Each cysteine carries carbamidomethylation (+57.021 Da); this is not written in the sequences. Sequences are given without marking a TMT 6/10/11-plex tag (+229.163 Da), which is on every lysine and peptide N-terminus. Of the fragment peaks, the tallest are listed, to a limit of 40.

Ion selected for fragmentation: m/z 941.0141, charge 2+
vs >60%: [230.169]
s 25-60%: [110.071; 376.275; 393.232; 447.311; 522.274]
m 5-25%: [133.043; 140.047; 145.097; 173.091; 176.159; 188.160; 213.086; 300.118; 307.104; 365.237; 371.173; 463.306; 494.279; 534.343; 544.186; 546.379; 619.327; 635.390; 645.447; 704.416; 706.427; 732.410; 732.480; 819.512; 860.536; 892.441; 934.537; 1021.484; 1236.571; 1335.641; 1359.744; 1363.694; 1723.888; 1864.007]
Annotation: 376.275 = y1, 447.311 = y2, 546.379 = y3, 645.447 = y4, 732.480 = y5, 860.536 = y6, 1359.744 = y10, 393.232 = b1, 522.274 = b2, 619.327 = b3, 732.410 = b4, 892.441 = b5, 1021.484 = b6, 1236.571 = b8, 1335.641 = b9, 365.237 = a1, 494.279 = a2, 704.416 = a4, 371.173 = internal PLC, 133.043 = Imm-C(cam), 230.169 = tag ion
Interpretation: YEPLCEQSVVAK
Match confidence: 99%
Chemical formula: C78[13C]8H139N17[15N]2O25S; Monoisotopic mass: 1880.0119 Da; Error: +0.9 ppm; Intensity explained: 63%; Cleavages seen: 11 of 11; Organism: Nematostella vectensis

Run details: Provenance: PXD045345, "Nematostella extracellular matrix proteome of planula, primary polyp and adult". Species: Nematostella vectensis. Sample details: material: decellularized mesoglea (extracellular matrix). The sample was digested using trypsin. Instrument: Q Exactive.